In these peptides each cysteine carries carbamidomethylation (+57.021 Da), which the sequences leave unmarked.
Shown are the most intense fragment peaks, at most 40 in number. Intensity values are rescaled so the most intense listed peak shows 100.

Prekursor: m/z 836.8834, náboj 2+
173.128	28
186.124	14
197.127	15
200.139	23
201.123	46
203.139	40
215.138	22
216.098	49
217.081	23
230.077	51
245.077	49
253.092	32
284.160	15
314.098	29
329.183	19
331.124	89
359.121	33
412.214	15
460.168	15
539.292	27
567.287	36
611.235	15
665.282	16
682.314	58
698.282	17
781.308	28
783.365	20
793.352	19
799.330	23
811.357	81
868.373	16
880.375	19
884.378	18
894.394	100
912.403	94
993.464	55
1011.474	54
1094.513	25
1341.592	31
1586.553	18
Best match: ISTQHDETVTNDEIA - firm, 99%
PTMs: none
Formula: C68H109N19O30
Error: -3.9 ppm
Intensity explained: 79%
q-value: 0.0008
Measured neutral mass: 1671.752 Da
Stretches of unproven order: I1-S2, T3-H5, T10-D12, I14-A15
Annotated peaks: 173.128 a2 | 201.123 b2 | 203.139 y2 | 216.098 internal TN | 217.081 internal DE-CO | 230.077 internal ND | 245.077 internal DE | 253.092 internal HD | 284.160 b3-H2O | 331.124 internal TND | 359.121 internal NDE | 460.168 internal TNDE | 539.292 a5 | 567.287 b5 | 665.282 b6-NH3 | 682.314 b6 | 783.365 a7 | 793.352 b7-H2O | 811.357 b7 | 894.394 b8-H2O | 912.403 b8 | 993.464 b9-H2O | 1011.474 b9 | 1094.513 b10-H2O | 1341.592 b12

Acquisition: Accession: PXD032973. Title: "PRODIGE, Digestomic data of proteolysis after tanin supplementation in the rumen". Species of origin: Medicago x varia. The peptides were not produced by a protease digestion step.